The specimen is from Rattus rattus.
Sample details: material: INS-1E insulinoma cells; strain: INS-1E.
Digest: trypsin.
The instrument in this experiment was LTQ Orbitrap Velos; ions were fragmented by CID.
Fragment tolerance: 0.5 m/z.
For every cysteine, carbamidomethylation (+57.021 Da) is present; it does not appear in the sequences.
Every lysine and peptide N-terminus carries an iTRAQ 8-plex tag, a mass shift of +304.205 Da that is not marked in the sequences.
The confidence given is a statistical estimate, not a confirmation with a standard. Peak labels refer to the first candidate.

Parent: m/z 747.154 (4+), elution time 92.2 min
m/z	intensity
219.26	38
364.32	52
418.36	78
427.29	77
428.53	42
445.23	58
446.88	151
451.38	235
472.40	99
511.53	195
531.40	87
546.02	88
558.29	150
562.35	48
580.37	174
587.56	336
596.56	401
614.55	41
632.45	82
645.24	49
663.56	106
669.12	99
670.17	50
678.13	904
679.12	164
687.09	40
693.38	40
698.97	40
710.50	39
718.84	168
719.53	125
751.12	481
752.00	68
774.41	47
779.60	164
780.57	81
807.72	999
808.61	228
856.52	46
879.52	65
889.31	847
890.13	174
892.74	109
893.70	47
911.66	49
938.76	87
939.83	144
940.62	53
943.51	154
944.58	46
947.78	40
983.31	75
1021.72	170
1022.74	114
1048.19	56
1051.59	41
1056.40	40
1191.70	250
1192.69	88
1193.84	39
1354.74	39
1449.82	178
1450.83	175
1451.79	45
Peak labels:
mz,ion
451.38,y1
580.37,y2
364.32,y3^2
856.52,y4
943.51,y5
472.40,y5^2
751.12,y10^2
807.72,y11^2
889.31,y12^2
939.83,y13^2
983.31,y14^2
418.36,b1
531.40,b2
632.45,b3
779.60,b4
892.74,b5
446.88,b5^2
1021.72,b6
511.53,b6^2
562.35,y2-18
710.50,y3-17
614.55,b3-18
1191.70,b8-18
1354.74,b9-18
780.57,b4 13C
893.70,b5 13C
944.58,y5 13C
1022.74,b6 13C
1192.69,b8-18 13C
Leading candidate: ILTFLESTYIPPSYISEM[+15.9949]EK, probability 99%
Molecular formula: C124[13C]14H217N27[15N]2O41S | Backbone bonds with an ion: 15 of 19 | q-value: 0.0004 | Protein match: Nuclear pore membrane glycoprotein 210 (Nup210, P11654) | Residues: 179-198 | Measured neutral mass: 2984.587 Da | Order not fixed by the main ion series: P11-I15